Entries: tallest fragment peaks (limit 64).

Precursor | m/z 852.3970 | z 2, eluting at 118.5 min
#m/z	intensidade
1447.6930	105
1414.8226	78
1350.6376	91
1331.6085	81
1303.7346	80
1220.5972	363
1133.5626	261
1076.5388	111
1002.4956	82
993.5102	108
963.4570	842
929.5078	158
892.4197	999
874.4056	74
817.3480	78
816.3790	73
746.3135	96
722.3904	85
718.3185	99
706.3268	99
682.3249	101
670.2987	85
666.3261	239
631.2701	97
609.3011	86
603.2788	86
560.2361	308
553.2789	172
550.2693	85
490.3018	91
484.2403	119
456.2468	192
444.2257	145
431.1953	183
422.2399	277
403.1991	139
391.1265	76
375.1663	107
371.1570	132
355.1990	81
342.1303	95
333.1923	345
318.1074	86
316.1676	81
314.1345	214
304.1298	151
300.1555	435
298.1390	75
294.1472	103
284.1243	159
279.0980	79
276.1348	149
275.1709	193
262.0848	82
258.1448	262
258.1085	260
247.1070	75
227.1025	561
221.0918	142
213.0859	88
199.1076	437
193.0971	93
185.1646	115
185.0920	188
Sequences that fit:
1) AADPESGIAPEGFEWK 0.99
Mods: none
Monoisotopic mass: 1702.7839 Da
Matched intensity: 49%
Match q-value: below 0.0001
Species: Chlorobaculum tepidum
Observed mass: 1702.779 Da
Assigned peaks:
| m/z | ion |
|---|---|
| 892.4197 | y7 |
| 963.4570 | y8 |
| 1220.5972 | y11 |
| 333.1923 | y2 |
| 560.2361 | int. PEGFE |
| 258.1448 | int. SGI |
| 1133.5626 | y10 |
| 258.1085 | b3 |
| 666.3261 | y5 |
| 314.1345 | int. PES |
| 431.1953 | int. PEGF |
| 284.1243 | int. ADP |
| 444.2257 | y3-H2O |
| 371.1570 | int. PESG |
| 484.2403 | int. PESGI |
| 1076.5388 | y9 |
| 746.3135 | int. PEGFEW |
| 342.1303 | int. DPE |
| 609.3011 | y4 |
| 316.1676 | y2-NH3 |
| 298.1390 | int. APE |
| 874.4056 | y7-H2O |

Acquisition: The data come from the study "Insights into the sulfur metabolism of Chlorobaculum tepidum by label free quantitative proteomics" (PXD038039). The sample is from Chlorobaculum tepidum TLS. Recorded for this sample: material: whole cell lysate; time: 40 hours post incubation. Peptides were generated by digestion with trypsin. Fragmentation used: HCD.